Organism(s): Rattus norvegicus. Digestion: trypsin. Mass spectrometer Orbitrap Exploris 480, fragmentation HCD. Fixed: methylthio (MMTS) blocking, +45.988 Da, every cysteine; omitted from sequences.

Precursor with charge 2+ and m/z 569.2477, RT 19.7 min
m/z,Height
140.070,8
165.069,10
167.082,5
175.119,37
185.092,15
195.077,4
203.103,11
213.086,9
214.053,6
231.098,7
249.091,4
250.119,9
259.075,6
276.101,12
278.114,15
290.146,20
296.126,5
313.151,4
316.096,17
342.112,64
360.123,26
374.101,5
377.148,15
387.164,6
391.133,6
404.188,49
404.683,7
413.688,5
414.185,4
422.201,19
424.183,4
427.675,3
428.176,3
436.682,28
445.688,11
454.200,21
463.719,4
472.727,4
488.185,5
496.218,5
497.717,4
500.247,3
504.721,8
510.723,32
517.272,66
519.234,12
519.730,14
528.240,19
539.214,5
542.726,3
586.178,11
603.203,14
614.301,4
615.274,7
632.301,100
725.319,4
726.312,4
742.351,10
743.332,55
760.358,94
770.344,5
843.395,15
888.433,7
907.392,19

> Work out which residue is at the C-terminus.
Arginine [R].

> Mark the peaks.
- 175.119: y1
- 290.146: y2
- 404.188: y3
- 517.272: y4
- 632.301: y5
- 760.358: y6
- 907.392: y7
- 454.200: y7++
- 504.721: y8++
- 231.098: b2
- 387.164: y3-NH3
- 500.247: y4-NH3
- 615.274: y5-NH3
- 742.351: y6-H2O
- 743.332: y6-NH3
- 843.395: y7-CH4SO
- 422.201: y7-CH4SO++
- 445.688: y7-NH3++
- 472.727: y8-CH4SO++
- 213.086: b2-H2O
- 360.123: b3-H2O
- 488.185: b4-H2O
- 603.203: b5-H2O
- 203.103: a2
- 249.091: int. TM[+15.9949]
- 276.101: int. M[+15.9949]Q
- 377.148: int. TM[+15.9949]Q

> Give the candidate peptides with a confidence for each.
1) ETM[+15.9949]QDLNDR [0.99]

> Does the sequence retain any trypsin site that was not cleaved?
No site was missed.